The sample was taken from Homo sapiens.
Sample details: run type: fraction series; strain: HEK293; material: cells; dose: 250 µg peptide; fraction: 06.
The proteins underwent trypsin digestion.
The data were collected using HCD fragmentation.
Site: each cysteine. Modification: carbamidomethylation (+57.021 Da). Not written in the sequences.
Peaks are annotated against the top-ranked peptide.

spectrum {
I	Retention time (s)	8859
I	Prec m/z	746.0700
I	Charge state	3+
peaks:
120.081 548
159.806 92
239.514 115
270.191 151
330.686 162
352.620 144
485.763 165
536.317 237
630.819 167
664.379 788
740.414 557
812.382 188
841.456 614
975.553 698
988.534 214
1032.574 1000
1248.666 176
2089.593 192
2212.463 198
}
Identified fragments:
- 536.317: y4
- 664.379: y5 +Q
- 975.553: y8 +PTL
- 1032.574: y9 +G
- 270.191: b2 +RL
- 740.414: b6
- 841.456: b7 +T
- 988.534: b8 +F
- 630.819: b11^2 +SQG
- 485.763: b8-H2O^2
- 120.081: immonium F
Candidate: RLPPFETFSQGPTLQFTLR picked at isotope +1, 90%
PTMs: none | Calculated monoisotopic mass: 2234.1848 Da | Protein's organism: Homo sapiens | Neutral mass: 2235.188 Da (M+1 peak) | Order taken from the database: R1-L2, P3-E6, S9-Q10, P12-L14, F16-R19